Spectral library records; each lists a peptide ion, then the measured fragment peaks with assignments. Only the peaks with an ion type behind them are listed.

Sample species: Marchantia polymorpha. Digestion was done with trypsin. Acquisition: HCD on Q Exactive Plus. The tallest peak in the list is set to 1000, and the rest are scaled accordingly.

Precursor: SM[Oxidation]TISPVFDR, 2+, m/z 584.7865
171.08: 116 <b2-CH4SO>
175.12: 336 <y1>
197.13: 176 <internal-PV>
235.07: 675 <b2>
272.12: 111 <b3-CH4SO>
284.16: 187 <internal-SPV>
318.11: 317 <b3-H2O>
336.12: 310 <b3>
431.20: 122 <b4-H2O>
458.75: 187 <y8-H2O²⁺>
552.78: 141 <precursor-CH4SO²⁺>
575.78: 121 <precursor-H2O²⁺>
633.33: 525 <y5>
720.37: 1000 <y6>
833.45: 327 <y7>
916.48: 101 <y8-H2O>
934.50: 818 <y8>
Match probability: 0.99

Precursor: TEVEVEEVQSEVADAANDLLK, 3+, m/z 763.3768
101.07: 178 <immonium Q>
102.06: 219 <immonium E>
147.11: 158 <y1>
199.07: 118 <internal-SE-H2O>
201.12: 92 <internal-EV-CO>
203.10: 334 <a2>
217.08: 205 <internal-SE>
228.13: 152 <internal-VQ>
229.12: 231 <internal-EV>
231.10: 683 <b2>
259.09: 101 <internal-EE>
260.20: 122 <y2>
316.15: 88 <internal-SEV>
330.16: 229 <b3>
358.16: 181 <internal-EVE>
373.28: 101 <y3>
441.20: 99 <b4-H2O>
457.23: 99 <y9-NH3²⁺>
459.21: 333 <b4>
540.27: 88 <b5-H2O>
558.28: 249 <b5>
602.35: 200 <y5>
669.31: 77 <b6-H2O>
673.39: 364 <y6>
687.32: 195 <b6>
744.42: 391 <y7>
798.35: 131 <b7-H2O>
816.36: 455 <b7>
859.45: 758 <y8>
897.42: 83 <b8-H2O>
915.43: 234 <b8>
930.49: 1000 <y9>
1029.55: 395 <y10>
1158.60: 111 <y11>
1245.63: 249 <y12>
Match probability: 0.99